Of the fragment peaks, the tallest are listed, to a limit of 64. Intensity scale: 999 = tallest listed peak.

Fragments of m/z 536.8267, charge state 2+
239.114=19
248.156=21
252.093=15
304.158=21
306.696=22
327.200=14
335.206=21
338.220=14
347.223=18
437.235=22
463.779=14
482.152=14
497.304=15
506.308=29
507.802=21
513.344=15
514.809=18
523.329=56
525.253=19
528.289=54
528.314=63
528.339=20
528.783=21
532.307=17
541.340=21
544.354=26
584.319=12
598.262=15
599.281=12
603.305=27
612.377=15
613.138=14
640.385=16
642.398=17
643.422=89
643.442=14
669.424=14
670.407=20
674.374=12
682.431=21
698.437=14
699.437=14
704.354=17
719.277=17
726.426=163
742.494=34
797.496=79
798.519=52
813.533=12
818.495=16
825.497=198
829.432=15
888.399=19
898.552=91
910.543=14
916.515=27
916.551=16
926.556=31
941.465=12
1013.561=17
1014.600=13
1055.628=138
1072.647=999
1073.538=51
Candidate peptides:
- RVVVSAGGVTK - confident, 99%
Explained intensity: 63%
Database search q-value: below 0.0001
Protein match: Periplasmic protein (CCNA_00023, A0A0H3C5S3)
Peaks accounted for: 248.156: y2; 306.696: b6²⁺; 335.206: b7²⁺; 338.220: b3-NH3; 347.223: y3; 463.779: b10²⁺; 523.329: b5-H2O; 528.314: prec-NH3²⁺; 532.307: y6; 541.340: b5; 612.377: b6; 726.426: b8; 797.496: a9; 825.497: b9; 898.552: y10-H2O; 916.551: y10; 926.556: b10; 1072.647: prec

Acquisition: Biological source: Caulobacter vibrioides NA1000. Conditions of this sample: strain: NA1000; material: whole cells. Proteins were cut into peptides with trypsin. Instrument | timsTOF Pro.